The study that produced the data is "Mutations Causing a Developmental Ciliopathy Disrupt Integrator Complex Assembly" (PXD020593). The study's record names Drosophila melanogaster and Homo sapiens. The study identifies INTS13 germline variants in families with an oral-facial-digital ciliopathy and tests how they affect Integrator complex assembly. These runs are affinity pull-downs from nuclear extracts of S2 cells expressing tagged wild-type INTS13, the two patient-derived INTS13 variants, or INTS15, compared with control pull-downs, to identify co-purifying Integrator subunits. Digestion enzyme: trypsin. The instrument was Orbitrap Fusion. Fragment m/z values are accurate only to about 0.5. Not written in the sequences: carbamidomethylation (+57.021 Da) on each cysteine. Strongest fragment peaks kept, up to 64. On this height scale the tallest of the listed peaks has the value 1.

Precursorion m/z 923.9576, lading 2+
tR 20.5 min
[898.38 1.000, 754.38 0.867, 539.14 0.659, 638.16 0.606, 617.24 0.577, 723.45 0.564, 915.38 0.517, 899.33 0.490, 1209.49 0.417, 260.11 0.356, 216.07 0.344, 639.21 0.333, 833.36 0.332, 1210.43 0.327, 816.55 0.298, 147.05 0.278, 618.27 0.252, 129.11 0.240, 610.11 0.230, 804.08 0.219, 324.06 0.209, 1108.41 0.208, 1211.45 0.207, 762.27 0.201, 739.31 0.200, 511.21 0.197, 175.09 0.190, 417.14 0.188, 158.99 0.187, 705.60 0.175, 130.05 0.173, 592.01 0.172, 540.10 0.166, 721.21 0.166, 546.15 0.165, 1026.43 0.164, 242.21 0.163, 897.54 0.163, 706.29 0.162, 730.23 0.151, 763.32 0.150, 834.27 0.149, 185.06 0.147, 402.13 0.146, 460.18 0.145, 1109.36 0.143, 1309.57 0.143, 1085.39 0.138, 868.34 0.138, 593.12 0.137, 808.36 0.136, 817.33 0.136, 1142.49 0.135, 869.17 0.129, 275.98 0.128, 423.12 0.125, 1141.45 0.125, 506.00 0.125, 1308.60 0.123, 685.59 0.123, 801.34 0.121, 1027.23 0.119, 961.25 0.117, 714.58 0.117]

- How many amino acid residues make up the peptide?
  17 amino acid residues.

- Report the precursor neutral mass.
  (m/z − 1.00728) × 2 = 1845.901 Da.

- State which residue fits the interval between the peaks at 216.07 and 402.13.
  The spacing comes out at 186.06. That corresponds to tryptophan (W), residue mass 186.08.

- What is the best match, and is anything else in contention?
  SQWHVTFQAGSGTAELK (confidence 99%)

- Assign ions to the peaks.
  129.11: y1-H2O, 147.05: y1, 158.99: Imm-W, 216.07: b2, 260.11: y2, 402.13: b3, 417.14: y9 2+, 460.18: y4, 511.21: a4, 539.14: b4, 540.10: b4 isotope, 618.27: y6, 638.16: b5, 639.21: b5 isotope, 721.21: b6-H2O, 723.45: y14 2+, 739.31: b6, 762.27: y8, 816.55: y15 2+, 833.36: y9, 834.27: y9 isotope, 868.34: b7-H2O, 1085.39: b9, 1108.41: y11, 1109.36: y11 isotope, 1142.49: b10, 1209.49: y12, 1210.43: y12 isotope, 1308.60: y13

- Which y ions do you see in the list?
  y1, y2, y4, y6, y8, y9, y11, y12, y13, y14 and y15.

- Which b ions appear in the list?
  b2, b3, b4, b5, b6, b9 and b10.